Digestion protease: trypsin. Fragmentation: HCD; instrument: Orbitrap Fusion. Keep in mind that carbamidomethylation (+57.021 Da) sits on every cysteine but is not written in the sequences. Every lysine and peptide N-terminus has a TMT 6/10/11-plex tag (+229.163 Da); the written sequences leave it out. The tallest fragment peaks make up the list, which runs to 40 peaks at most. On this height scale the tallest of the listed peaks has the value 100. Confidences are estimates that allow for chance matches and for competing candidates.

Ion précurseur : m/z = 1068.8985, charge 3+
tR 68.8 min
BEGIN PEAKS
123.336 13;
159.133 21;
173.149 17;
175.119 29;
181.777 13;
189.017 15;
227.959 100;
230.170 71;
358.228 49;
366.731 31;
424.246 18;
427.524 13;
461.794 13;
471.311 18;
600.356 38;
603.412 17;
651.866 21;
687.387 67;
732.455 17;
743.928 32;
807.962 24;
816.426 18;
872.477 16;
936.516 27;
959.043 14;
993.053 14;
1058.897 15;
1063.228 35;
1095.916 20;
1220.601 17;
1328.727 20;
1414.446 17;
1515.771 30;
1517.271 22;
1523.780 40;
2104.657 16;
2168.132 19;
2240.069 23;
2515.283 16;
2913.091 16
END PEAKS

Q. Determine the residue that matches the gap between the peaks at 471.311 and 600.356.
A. Here the gap is 129.045, a match for glutamate (E) with its residue mass of 129.043.

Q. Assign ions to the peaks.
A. 175.119 is y1 +R, 603.412 is y3 +AK, 732.455 is y4 +E, 366.731 is y4++, 424.246 is y5++ +D, 1220.601 is y8 +EED, 358.228 is b1 +Q, 471.311 is b2 +I, 600.356 is b3 +E, 687.387 is b4 +S, 816.426 is b5 +E, 651.866 is b7++ +KE, 743.928 is b9++ +AL, 807.962 is b10++ +Q, 872.477 is b11++ +E, 936.516 is b12++ +Q, 993.053 is b13++ +L, 1515.771 is b20++, 1063.228 is prec-NH3+++, 230.170 is intact tag

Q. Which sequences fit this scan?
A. QIESEKEALQEQLEEDDEAKR (confident)

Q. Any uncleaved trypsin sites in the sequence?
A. 2 missed: after K6 and K20.

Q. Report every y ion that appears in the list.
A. y1, y3, y4, y5 and y8.